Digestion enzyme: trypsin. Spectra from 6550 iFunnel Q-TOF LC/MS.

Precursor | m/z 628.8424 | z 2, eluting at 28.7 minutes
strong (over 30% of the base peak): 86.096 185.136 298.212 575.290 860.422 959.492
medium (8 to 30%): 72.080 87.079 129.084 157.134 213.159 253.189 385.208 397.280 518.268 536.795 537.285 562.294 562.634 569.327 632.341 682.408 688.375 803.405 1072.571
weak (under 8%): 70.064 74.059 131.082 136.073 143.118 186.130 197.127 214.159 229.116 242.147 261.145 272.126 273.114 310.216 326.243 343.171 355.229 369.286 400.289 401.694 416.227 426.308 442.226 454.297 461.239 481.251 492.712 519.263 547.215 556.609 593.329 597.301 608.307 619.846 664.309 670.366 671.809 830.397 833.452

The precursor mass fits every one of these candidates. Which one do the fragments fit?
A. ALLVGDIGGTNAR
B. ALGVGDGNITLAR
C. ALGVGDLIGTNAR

Chosen: A (ALLVGDIGGTNAR).

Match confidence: fairly high, 90%
Peak identities:
* 72.080 = immonium V
* 74.059 = immonium T
* 86.096 = immonium L/I
* 157.134 = a2
* 213.159 = LV internal
* 229.116 = DI internal
* 298.212 = b3
* 326.243 = LLV internal
* 343.171 = y3-NH3
* 369.286 = a4
* 385.208 = LVGD internal
* 397.280 = b4
* 426.308 = a5
* 454.297 = b5
* 461.239 = y4
* 518.268 = y5
* 536.795 = y11(2+)
* 569.327 = b6
* 575.290 = y6
* 593.329 = y12(2+)
* 619.846 = prec-H2O(2+)
* 670.366 = y7-H2O
* 682.408 = b7
* 688.375 = y7
* 803.405 = y8
* 860.422 = y9
* 959.492 = y10
* 1072.571 = y11